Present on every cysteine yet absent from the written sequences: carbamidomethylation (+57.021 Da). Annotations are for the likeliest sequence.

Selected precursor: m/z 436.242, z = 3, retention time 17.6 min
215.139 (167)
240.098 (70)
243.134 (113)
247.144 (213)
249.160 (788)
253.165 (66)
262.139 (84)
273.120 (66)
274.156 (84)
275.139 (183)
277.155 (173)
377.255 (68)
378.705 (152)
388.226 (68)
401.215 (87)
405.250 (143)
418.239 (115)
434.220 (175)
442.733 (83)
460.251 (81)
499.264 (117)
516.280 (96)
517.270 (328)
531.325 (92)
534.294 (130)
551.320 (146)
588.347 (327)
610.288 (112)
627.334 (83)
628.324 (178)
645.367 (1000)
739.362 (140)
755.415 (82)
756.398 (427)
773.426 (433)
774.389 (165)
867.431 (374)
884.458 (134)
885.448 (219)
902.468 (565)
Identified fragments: 262.139 (y2) | 418.239 (y3) | 531.325 (y4) | 588.347 (y5) | 645.367 (y6) | 773.426 (y7) | 902.468 (y8) | 405.250 (b3) | 534.294 (b4) | 401.215 (y3-NH3) | 755.415 (y7-H2O) | 756.398 (y7-NH3) | 378.705 (y7-NH3 2+) | 884.458 (y8-H2O) | 885.448 (y8-NH3) | 442.733 (y8-H2O 2+) | 274.156 (b2-H2O) | 275.139 (b2-NH3) | 388.226 (b3-NH3) | 516.280 (b4-H2O) | 517.270 (b4-NH3) | 377.255 (a3) | 215.139 (internal IE-CO) | 243.134 (internal IE) | 249.160 (internal YI-CO) | 277.155 (internal YI)
Top hit: KYIEQGGLRDK
Match probability: 0.99
Mods: none; Formula: C57H95N17O18; Cleavages seen: 7 of 10; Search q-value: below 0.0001; Protein: H(+)-exporting diphosphatase (LMXM_30_1220, E9B1S0); Protein positions: 731-741; Protein's organism: Leishmania mexicana; Neutral mass: 1305.704 Da

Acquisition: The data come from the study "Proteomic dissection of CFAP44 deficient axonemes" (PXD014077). The sample analysed here came from Leishmania mexicana MHOM/GT/2001/U1103. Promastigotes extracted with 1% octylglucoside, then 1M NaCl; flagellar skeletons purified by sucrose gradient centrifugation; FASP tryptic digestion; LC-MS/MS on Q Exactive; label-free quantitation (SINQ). The sample: strain: MHOM/GT/2001/U1103 Cas9 T7; material: flagellar skeletons (axonemes) of promastigotes; genotype: parental (Cas9 T7); extract: detergent- and salt-insoluble flagellar skeleton fraction. Enzyme used for proteolysis: trypsin. Instrument and fragmentation method: Q Exactive, HCD.